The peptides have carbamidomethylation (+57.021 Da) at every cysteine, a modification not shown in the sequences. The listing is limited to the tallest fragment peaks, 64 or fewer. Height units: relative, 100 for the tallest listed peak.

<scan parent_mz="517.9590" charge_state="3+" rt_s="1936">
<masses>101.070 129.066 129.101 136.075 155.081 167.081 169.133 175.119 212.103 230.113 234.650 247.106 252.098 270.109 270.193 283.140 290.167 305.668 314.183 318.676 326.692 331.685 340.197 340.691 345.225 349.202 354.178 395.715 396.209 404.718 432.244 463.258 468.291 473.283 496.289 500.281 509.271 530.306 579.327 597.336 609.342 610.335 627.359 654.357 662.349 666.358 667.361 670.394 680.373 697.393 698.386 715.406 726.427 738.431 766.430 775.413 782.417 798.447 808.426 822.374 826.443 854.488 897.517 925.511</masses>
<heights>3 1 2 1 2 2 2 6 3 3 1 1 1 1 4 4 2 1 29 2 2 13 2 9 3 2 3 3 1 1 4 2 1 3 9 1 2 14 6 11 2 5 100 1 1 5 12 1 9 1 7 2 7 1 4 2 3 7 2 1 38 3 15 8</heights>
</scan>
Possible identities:
* RLPETTQVPGQAVR - firm, 99%
Modified residues: none
Calculated mass: 1550.8529 Da
Precursor mass error: +1.5 ppm
Share of listed intensity explained: 80%
Bond coverage: 10 of 13
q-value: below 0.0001
Protein: Helicase associated domain (Ha2) protein (TGME49_318440, A0A125YMN8)
Species: Toxoplasma gondii
Labelled peaks:
101.070  imm(Q)
155.081  internal PG
175.119  y(1)
212.103  internal TQ-H2O
230.113  internal TQ
270.193  b(2)
283.140  internal PGQ
290.167  b(5)-H2O(2+)
305.668  y(6)-NH3(2+)
314.183  y(6)(2+)
340.691  b(6)-H2O(2+)
345.225  y(3)
354.178  internal PGQA
404.718  b(7)-H2O(2+)
463.258  b(8)(2+)
468.291  a(4)
473.283  y(4)
496.289  b(4)
530.306  y(5)
579.327  b(5)-H2O
597.336  b(5)
610.335  y(6)-NH3
627.359  y(6)
670.394  a(6)
680.373  b(6)-H2O
698.386  b(6)
726.427  y(7)
798.447  a(7)
808.426  b(7)-H2O
826.443  b(7)
854.488  y(8)
897.517  a(8)
925.511  b(8)

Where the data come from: Source species: Toxoplasma gondii ME49. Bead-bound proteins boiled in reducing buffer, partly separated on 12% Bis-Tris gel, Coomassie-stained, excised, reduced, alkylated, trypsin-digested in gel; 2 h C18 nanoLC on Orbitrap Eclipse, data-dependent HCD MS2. Recorded for this sample: strain: ME49; extract: in-gel tryptic digest. Proteins were subjected to digestion with trypsin. Instrument | Orbitrap Eclipse.